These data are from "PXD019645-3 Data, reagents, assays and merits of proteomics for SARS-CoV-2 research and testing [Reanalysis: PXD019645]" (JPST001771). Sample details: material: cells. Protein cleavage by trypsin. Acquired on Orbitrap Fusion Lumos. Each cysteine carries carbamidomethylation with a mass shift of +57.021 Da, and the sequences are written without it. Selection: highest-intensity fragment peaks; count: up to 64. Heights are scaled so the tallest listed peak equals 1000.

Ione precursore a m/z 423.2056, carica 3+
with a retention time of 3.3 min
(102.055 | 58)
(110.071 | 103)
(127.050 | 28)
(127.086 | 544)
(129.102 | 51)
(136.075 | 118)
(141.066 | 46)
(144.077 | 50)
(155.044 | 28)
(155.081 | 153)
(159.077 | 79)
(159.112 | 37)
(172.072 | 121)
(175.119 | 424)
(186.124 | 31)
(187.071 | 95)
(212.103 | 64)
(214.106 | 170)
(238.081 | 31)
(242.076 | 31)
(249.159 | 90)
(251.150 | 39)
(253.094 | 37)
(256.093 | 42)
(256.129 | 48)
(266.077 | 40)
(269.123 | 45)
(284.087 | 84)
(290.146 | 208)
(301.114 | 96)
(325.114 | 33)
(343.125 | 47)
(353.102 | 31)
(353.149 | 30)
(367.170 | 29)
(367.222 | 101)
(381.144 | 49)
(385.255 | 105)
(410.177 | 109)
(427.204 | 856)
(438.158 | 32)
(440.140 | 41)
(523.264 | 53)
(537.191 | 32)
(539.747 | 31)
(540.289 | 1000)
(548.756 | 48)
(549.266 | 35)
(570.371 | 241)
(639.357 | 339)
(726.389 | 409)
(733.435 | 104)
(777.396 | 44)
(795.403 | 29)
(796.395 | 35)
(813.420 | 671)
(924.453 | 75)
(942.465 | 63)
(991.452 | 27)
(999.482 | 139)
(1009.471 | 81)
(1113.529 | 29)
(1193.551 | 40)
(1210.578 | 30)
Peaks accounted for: 540.289: y4; 427.204: y3; 813.420: y7; 127.086: a2; 175.119: y1; 726.389: y6; 639.357: y5; 290.146: y2; 214.106: y3^2; 155.081: b2; 999.482: y9; 172.072: internal NG; 410.177: y3-NH3; 110.071: immonium H; 301.114: internal NGE; 187.071: internal GE; 159.077: internal GE-CO; 924.453: y8-H2O; 212.103: internal PN; 942.465: y8; 102.055: immonium E; 523.264: y4-NH3; 144.077: internal NG-CO; 548.756: y10-NH3^2; 269.123: b3; 1193.551: y11-NH3; 251.150: internal IH; 253.094: internal HD; 796.395: y7-NH3; 438.158: b5-NH3; 1210.578: y11; 1113.529: y10; 795.403: y7-H2O
ID: GPNGESSVIHDR
Confidence in the match: 99%
Calculated monoisotopic mass: 1266.5953 Da | Mass error: -0.2 ppm | Share of listed intensity explained: 78% | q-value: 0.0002 | Order not fixed by the main ion series: none